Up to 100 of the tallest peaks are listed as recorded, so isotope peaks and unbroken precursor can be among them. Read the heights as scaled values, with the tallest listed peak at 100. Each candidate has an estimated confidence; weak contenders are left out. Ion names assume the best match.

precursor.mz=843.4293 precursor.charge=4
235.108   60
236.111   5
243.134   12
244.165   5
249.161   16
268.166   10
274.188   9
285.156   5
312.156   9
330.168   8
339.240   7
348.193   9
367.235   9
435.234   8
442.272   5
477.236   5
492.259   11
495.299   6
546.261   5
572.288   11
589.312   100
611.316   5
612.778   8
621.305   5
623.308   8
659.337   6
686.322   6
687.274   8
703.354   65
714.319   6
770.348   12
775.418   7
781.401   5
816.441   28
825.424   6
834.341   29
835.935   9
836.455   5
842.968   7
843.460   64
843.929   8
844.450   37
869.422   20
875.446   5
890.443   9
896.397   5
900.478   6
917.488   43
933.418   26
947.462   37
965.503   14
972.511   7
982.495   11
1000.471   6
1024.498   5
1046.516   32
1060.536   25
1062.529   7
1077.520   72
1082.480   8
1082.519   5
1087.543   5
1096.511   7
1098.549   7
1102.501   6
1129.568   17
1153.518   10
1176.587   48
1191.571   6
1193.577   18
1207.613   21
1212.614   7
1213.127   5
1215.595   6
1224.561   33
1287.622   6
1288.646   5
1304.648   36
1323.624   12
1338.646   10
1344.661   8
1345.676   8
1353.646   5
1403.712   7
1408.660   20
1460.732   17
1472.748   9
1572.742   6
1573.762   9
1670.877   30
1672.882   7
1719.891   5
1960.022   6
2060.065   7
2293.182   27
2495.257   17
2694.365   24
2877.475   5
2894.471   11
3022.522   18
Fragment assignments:
* 235.108 = b2
* 236.111 = b2 isotope
* 243.134 = internal IE
* 268.166 = internal PLG
* 285.156 = internal GVQ
* 312.156 = internal IES-18
* 330.168 = internal IES
* 339.240 = internal LKP
* 348.193 = b3
* 367.235 = internal PLGV
* 435.234 = y3
* 477.236 = b4
* 492.259 = y4
* 546.261 = b5-18
* 572.288 = y5-17
* 589.312 = y5
* 659.337 = b6-18
* 686.322 = y6-17
* 703.354 = y6
* 816.441 = y7
* 835.935 = y15^2+
* 890.443 = b16-18^2+
* 917.488 = y8
* 965.503 = y26^3+
* 1077.520 = y9
* 1176.587 = y10
* 1212.614 = y21^2+
* 1215.595 = b11
* 1287.622 = y11-17
* 1304.648 = y11
* 1403.712 = y12
* 1460.732 = y13
* 1572.742 = b14
* 1670.877 = y15
* 2293.182 = y20
* 2495.257 = y22
* 2694.365 = y24
* 2894.471 = y26
Top candidate: YAIESIAQAMHDELKPLGVQVC[Carbamidomethyl]TINPGPYR
P(correct): 99%
Mass error: +0.9 ppm; Share of listed intensity explained: 51%; Cleavages seen: 21 of 29; Protein match: Diacetyl reductase [(S)-acetoin forming] (budC2, A0ABY3ZG35); Position in protein: 152-181; Order not shown by the fragments: Y1-A2, S5-I6, A7-Q8, D12-L14, P16-L17, P28-R30

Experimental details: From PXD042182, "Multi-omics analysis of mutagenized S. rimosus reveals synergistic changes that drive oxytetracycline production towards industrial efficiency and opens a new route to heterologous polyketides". Taxon: Streptomyces rimosus subsp. rimosus. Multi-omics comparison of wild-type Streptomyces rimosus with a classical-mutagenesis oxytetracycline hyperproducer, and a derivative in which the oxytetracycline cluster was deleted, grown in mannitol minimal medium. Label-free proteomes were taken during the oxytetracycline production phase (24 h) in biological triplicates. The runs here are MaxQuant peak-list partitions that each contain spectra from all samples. Experimental condition: material: cells. Enzymatic digestion was performed using trypsin. Spectrometer: Q Exactive HF. Charge deconvolution was applied to those fragments whose charge was readable.